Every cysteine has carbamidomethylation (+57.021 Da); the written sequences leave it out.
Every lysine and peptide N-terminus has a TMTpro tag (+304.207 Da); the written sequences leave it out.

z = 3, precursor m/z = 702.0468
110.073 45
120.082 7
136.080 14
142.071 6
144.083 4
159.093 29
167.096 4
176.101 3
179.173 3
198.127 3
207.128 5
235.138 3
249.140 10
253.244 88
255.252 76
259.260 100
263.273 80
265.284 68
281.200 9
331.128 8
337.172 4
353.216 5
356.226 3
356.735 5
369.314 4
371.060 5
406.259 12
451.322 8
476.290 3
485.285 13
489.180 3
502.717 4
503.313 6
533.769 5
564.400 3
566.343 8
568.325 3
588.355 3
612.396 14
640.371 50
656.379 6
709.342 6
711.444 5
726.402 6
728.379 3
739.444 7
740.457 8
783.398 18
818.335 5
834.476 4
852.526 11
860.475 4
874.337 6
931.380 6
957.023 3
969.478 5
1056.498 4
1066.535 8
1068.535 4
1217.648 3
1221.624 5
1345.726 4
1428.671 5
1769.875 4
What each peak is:
y1: 451.322
y2: 566.343
y4: 783.398
y5: 969.478
y6: 1066.535
y6^2: 533.769
b1: 406.259
b2: 503.313
b3: 640.371
b4: 739.444
b5: 852.526
b7^2: 568.325
y3-NH3: 709.342
a4: 711.444
immonium H: 110.073
immonium W: 159.093
Interpretation: TPHVLWPWGCDK
Conf.: 99%
PTMs: only the fixed ones
Chemical formula: C86[13C]14H148N20[15N]4O23S
Calculated mass: 2103.1221 Da
Explained intensity: 26%
Bonds covered: 10 of 11
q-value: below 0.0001
Precursor neutral mass: 2103.119 Da
Order taken from the database: G9-C10

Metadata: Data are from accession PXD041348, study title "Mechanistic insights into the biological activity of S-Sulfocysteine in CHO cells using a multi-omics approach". This one is from Cricetulus griseus. Conditions of this sample: run type: fraction series; strain: CHO-K1 GS; material: cells; extract: tryptic peptides, high pH reversed-phase fraction; fraction: fraction 4. The digestion used trypsin. Instrument for these spectra: timsTOF Pro.